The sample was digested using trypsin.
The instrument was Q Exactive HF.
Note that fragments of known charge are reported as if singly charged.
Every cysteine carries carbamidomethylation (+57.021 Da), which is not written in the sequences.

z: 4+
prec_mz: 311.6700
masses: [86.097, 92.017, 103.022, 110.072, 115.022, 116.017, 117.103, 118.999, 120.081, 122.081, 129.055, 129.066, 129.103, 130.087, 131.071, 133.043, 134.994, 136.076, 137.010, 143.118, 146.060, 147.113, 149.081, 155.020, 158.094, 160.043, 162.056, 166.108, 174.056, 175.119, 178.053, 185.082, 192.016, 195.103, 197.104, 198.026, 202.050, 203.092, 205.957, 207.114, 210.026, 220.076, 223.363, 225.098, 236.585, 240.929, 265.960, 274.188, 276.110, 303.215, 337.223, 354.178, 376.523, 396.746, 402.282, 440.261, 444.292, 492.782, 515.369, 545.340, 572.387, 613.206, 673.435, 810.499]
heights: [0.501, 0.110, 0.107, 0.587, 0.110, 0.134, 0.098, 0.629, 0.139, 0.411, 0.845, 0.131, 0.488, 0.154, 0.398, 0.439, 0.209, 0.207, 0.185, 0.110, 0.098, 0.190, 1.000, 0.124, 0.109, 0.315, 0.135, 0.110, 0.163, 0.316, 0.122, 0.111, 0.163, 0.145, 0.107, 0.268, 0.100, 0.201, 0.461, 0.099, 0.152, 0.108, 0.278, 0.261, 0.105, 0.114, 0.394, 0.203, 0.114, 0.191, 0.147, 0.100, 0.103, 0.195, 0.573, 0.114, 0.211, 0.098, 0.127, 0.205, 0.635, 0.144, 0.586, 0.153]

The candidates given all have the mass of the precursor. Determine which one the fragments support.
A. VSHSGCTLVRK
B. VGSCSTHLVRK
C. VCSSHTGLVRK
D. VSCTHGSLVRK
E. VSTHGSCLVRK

Choice C (VCSSHTGLVRK). Series b and y, matched ions: 4 for A, 4 for B, 9 for C, 4 for D and 4 for E.

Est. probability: 0.99
Explained peaks: immonium L/I (86.097) | immonium H (110.072) | y1-H2O (129.103) | y1-NH3 (130.087) | immonium C(cam) (133.043) | y1 (147.113) | y2 (303.215) | y6(2+) (337.223) | y7-H2O(2+) (396.746) | y3 (402.282) | y8-H2O(2+) (440.261) | y9(2+) (492.782) | y4 (515.369) | y5 (572.387) | y6 (673.435) | y7 (810.499)